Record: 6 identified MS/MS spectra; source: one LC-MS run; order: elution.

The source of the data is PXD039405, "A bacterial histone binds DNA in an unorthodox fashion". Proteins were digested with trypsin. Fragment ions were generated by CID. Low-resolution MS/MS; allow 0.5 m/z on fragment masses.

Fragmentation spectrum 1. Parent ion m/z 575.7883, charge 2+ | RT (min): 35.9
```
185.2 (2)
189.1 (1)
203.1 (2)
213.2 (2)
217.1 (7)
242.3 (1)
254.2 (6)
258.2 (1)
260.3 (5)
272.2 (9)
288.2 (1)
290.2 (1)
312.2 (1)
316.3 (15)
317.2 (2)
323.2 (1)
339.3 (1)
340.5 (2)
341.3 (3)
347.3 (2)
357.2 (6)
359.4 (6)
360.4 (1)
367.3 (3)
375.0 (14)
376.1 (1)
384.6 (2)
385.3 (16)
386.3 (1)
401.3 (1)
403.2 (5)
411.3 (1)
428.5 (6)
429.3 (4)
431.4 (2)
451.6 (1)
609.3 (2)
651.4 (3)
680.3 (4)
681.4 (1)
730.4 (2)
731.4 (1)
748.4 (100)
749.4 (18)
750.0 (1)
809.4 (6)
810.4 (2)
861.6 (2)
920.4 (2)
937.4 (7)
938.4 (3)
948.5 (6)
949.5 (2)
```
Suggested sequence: TTSIPTSSSNR, high
Peak identities: 185.2 -> b2-H2O; 203.1 -> b2; 272.2 -> b3-H2O or y2-NH3; 375.0 -> y7²⁺; 385.3 -> b4-H2O; 386.3 -> b4-H2O+i; 403.2 -> b4; 651.4 -> y6; 748.4 -> y7; 749.4 -> y7+i

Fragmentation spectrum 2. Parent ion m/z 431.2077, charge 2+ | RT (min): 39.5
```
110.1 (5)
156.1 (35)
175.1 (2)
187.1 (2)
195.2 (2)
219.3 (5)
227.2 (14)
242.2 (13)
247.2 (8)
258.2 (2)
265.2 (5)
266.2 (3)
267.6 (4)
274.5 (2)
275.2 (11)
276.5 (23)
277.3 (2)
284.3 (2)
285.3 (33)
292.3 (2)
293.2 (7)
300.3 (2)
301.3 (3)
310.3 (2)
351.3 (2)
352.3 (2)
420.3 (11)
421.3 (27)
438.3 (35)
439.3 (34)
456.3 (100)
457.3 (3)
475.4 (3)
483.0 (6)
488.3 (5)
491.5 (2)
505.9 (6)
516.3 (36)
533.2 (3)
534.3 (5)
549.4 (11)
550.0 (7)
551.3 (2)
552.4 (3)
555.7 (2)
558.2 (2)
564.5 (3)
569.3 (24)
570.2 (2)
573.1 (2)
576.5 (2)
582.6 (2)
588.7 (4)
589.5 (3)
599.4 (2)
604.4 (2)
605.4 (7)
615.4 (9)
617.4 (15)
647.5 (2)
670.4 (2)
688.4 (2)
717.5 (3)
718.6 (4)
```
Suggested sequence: EYIQTAH, high
Peak identities: 110.1 -> imm. H; 156.1 -> y1; 227.2 -> y2; 265.2 -> a2; 275.2 -> b2-H2O; 285.3 -> y5²⁺; 293.2 -> b2; 456.3 -> y4; 457.3 -> y4+i; 516.3 -> b4-H2O; 534.3 -> b4; 551.3 -> y5-H2O; 552.4 -> y5-NH3; 569.3 -> y5; 570.2 -> y5+i; 617.4 -> b5-H2O

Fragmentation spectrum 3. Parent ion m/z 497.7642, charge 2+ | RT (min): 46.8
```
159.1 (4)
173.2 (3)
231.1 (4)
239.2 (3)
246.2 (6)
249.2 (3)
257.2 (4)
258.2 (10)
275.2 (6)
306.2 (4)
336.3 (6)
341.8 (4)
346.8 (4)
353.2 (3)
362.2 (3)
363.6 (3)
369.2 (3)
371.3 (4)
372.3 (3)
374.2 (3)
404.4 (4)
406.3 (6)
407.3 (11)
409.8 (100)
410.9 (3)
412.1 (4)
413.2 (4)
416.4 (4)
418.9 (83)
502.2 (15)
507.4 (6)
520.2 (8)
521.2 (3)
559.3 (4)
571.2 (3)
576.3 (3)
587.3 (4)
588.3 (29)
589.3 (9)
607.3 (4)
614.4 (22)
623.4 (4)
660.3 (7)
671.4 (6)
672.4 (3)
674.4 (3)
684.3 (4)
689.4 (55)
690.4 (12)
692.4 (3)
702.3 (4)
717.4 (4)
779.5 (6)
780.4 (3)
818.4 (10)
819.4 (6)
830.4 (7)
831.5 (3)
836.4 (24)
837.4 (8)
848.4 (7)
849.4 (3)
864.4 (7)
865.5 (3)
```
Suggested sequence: SAM(ox)TISLQK, high
Peak identities: 159.1 -> b2; 258.2 -> y2-NH3; 275.2 -> y2; 306.2 -> b3; 407.3 -> b4; 409.8 -> y7-H2O²⁺; 418.9 -> y7²⁺; 502.2 -> b5-H2O; 520.2 -> b5; 521.2 -> b5+i; 588.3 -> y5; 589.3 -> y5+i; 607.3 -> b6; 671.4 -> y6-H2O; 689.4 -> y6; 690.4 -> y6+i; 692.4 -> a7; 702.3 -> b7-H2O; 818.4 -> y7-H2O; 830.4 -> b8-H2O; 831.5 -> b8-H2O+i; 836.4 -> y7; 837.4 -> y7+i; 848.4 -> b8; 849.4 -> b8+i

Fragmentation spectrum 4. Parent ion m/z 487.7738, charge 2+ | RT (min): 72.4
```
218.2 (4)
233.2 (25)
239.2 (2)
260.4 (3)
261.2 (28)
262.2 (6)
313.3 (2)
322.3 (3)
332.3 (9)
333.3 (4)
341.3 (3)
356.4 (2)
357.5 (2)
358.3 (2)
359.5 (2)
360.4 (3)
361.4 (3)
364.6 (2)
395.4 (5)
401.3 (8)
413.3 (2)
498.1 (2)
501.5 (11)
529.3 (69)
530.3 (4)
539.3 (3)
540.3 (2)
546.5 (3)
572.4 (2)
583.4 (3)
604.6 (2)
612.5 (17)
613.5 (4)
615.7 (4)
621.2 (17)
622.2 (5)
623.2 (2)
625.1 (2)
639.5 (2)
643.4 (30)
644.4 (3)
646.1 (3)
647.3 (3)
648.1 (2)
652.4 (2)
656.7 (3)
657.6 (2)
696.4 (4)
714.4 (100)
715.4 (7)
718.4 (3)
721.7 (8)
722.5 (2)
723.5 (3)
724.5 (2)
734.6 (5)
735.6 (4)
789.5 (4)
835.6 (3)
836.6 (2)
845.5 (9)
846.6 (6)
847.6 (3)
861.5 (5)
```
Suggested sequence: LFANPGISR, high
Peak identities: 233.2 -> a2; 261.2 -> b2; 262.2 -> y2; 332.3 -> b3; 529.3 -> y5; 530.3 -> y5+i; 583.4 -> b6-NH3; 643.4 -> y6; 644.4 -> y6+i; 714.4 -> y7; 715.4 -> y7+i; 861.5 -> y8

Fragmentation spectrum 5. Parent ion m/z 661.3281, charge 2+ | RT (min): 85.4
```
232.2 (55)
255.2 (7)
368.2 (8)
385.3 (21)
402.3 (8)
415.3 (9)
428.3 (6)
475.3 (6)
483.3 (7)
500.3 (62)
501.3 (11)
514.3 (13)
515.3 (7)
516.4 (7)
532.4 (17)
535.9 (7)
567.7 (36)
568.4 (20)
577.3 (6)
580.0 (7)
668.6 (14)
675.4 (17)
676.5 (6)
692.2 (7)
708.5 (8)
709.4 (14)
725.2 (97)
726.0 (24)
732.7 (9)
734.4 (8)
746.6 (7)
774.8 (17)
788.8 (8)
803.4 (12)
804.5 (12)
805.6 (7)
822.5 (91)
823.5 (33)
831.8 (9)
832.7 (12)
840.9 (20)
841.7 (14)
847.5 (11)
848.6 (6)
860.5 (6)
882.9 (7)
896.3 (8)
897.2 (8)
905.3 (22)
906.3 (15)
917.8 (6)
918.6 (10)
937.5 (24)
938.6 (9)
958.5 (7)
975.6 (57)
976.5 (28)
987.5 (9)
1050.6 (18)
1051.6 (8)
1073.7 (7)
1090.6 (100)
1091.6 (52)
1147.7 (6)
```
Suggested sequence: DRLDFSLQDGR, high
Peak identities: 232.2 -> y2; 255.2 -> b2-NH3; 368.2 -> b3-NH3; 385.3 -> b3; 475.3 -> y4; 483.3 -> b4-NH3; 500.3 -> b4; 501.3 -> b4+i; 675.4 -> y6; 676.5 -> y6+i; 734.4 -> b6; 822.5 -> y7; 823.5 -> y7+i; 847.5 -> b7; 848.6 -> b7+i; 937.5 -> y8; 938.6 -> y8+i; 958.5 -> b8-NH3; 975.6 -> b8; 976.5 -> b8+i; 1050.6 -> y9; 1051.6 -> y9+i; 1073.7 -> b9-NH3; 1090.6 -> b9; 1091.6 -> b9+i; 1147.7 -> b10

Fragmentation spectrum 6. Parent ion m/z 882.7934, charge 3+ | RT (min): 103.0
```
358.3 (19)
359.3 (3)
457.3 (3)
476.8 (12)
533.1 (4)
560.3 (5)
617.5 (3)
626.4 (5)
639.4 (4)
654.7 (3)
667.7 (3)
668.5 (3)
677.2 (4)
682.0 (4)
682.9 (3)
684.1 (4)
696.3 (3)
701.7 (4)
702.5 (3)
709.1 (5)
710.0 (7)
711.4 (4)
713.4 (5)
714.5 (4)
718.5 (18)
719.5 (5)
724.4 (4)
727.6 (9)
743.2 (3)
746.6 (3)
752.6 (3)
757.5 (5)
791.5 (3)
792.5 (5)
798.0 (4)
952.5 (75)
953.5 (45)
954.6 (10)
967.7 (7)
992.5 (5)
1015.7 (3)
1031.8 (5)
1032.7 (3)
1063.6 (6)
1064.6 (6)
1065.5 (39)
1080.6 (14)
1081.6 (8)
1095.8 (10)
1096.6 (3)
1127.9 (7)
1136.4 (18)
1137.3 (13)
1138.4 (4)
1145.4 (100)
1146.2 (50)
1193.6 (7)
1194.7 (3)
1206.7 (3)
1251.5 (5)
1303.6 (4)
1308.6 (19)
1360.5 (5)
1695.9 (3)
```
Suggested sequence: GEGQHPLYQQLTTLQPAAQQVPGGK, fairly high
Peak identities: 358.3 -> y4; 359.3 -> y4+i; 457.3 -> y5; 476.8 -> y10²⁺; 626.4 -> b11²⁺; 713.4 -> y7; 718.5 -> b13-H2O²⁺; 727.6 -> b13²⁺; 952.5 -> y10; 953.5 -> y10+i; 967.7 -> b18²⁺; 992.5 -> b9-H2O; 1063.6 -> y11-NH3; 1080.6 -> y11; 1081.6 -> y11+i; 1095.8 -> b20²⁺; 1136.4 -> b21-H2O²⁺ or b21-NH3²⁺; 1145.4 -> b21²⁺; 1251.5 -> b11